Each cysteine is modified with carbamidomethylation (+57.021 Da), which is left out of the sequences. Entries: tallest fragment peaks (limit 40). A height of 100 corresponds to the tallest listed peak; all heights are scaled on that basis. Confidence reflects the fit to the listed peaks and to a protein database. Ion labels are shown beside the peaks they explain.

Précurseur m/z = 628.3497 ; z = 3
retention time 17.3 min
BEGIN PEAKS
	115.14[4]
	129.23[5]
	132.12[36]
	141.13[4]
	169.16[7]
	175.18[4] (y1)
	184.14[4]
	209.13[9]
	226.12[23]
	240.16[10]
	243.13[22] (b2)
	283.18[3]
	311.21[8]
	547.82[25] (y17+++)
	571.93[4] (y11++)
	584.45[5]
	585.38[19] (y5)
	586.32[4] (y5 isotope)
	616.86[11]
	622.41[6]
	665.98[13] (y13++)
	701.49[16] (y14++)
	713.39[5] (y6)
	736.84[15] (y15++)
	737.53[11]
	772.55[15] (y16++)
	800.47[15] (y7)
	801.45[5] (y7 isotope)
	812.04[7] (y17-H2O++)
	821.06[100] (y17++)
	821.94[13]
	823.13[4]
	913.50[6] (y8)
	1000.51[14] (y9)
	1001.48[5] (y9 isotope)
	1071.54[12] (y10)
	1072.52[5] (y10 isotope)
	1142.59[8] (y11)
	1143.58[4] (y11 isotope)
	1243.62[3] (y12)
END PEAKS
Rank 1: NQPAAASTAASISKPLTVR (0.99)
Mods: none
Chemical formula: C80H139N25O27
Precursor mass error: +0.0 ppm
Intensity explained: 67%
Backbone bonds with an ion: 14 of 18
Observed mass: 1882.027 Da

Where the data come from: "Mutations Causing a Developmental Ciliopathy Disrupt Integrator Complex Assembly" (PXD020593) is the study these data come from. The study covers Drosophila melanogaster and Homo sapiens. Digestion: trypsin. The instrument was Orbitrap Fusion. Fragment m/z values are accurate only to about 0.5.